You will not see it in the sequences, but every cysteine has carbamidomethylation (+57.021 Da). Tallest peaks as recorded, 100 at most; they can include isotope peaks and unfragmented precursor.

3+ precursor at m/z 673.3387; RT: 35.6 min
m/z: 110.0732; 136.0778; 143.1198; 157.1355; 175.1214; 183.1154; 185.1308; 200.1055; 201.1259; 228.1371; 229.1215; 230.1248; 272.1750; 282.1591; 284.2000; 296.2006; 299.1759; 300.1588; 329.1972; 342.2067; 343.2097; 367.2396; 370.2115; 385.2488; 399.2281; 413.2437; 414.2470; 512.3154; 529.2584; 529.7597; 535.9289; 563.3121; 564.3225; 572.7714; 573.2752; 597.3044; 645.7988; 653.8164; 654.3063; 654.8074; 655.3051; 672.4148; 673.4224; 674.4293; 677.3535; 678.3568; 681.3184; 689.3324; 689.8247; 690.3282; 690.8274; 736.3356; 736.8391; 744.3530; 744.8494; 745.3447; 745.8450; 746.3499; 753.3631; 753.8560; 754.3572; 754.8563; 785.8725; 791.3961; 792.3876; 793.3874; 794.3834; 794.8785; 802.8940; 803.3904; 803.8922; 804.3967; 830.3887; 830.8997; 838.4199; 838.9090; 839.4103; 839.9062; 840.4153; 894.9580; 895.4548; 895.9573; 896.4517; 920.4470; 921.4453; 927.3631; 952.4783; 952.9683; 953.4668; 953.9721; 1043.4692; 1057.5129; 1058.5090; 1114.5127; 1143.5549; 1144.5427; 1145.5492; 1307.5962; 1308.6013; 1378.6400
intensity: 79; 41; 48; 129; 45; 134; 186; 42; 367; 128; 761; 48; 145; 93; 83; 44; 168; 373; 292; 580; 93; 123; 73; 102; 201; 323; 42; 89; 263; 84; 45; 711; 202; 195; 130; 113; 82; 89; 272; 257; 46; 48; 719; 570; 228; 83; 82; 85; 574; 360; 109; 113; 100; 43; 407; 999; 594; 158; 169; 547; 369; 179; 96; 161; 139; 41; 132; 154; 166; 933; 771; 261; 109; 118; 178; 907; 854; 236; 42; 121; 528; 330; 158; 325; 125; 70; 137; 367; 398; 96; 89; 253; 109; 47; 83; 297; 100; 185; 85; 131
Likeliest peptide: LDLAVQAYSHQN(+0.98)NPHGPR
Match probability: 0.60
Alternative assignments: LDLAVQAYSHQ(+0.98)NNPHGPR, probability 0.30
The fragments leave the site open.
Protein's organism: Homo sapiens
Observed mass: 2016.994 Da
What each peak is (best match): 110.0732 = imm(H); 136.0778 = imm(Y); 157.1355 = int. LA-CO; 175.1214 = y1; 185.1308 = int. LA; 200.1055 = int. QA; 201.1259 = a2; 228.1371 = int. VQ; 229.1215 = b2; 230.1248 = b2 isotope; 272.1750 = y2; 282.1591 = y5 2+; 284.2000 = int. LAV; 299.1759 = int. AVQ; 300.1588 = int. DLA; 329.1972 = y3; 342.2067 = b3; 343.2097 = b3 isotope; 370.2115 = int. AVQA; 385.2488 = a4; 399.2281 = int. DLAV; 413.2437 = b4; 414.2470 = b4 isotope; 512.3154 = b5; 529.2584 = y9 2+; 529.7597 = y9 2+ isotope; 563.3121 = y5; 572.7714 = y10 2+; 573.2752 = y10 2+ isotope; 597.3044 = y16 3+; 645.7988 = y11-NH3 2+; 654.3063 = y11 2+; 654.8074 = y11 2+ isotope; 655.3051 = y11 2+ 2nd isotope; 677.3535 = y6; 678.3568 = y6 isotope; 681.3184 = y12-NH3 2+; 689.8247 = y12 2+; 690.3282 = y12 2+ isotope; 690.8274 = y12 2+ 2nd isotope; 744.8494 = y13-H2O 2+; 745.3447 = y13-NH3 2+; 745.8450 = y13-NH3 2+ isotope; 746.3499 = y13-NH3 2+ 2nd isotope; 753.8560 = y13 2+; 754.3572 = y13 2+ isotope; 754.8563 = y13 2+ 2nd isotope; 792.3876 = y7; 793.3874 = y7 isotope; 794.3834 = y14-H2O 2+; 794.8785 = y14-NH3 2+; 803.3904 = y14 2+; 803.8922 = y14 2+ isotope; 804.3967 = y14 2+ 2nd isotope; 830.3887 = y15-NH3 2+; 838.9090 = y15 2+; 839.4103 = y15 2+ isotope; 839.9062 = y15 2+ 2nd isotope; 840.4153 = y15 2+ 3rd isotope; 895.4548 = y16 2+; 895.9573 = y16 2+ isotope; 896.4517 = y16 2+ 2nd isotope; 920.4470 = y8; 921.4453 = y8 isotope; 952.9683 = y17 2+; 953.4668 = y17 2+ isotope; 953.9721 = y17 2+ 2nd isotope; 1057.5129 = y9; 1058.5090 = y9 isotope; 1144.5427 = y10; 1145.5492 = y10 isotope; 1307.5962 = y11; 1308.6013 = y11 isotope; 1378.6400 = y12

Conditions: Taxonomy: Homo sapiens. The peptides result from digestion with trypsin. Fragmentation by HCD.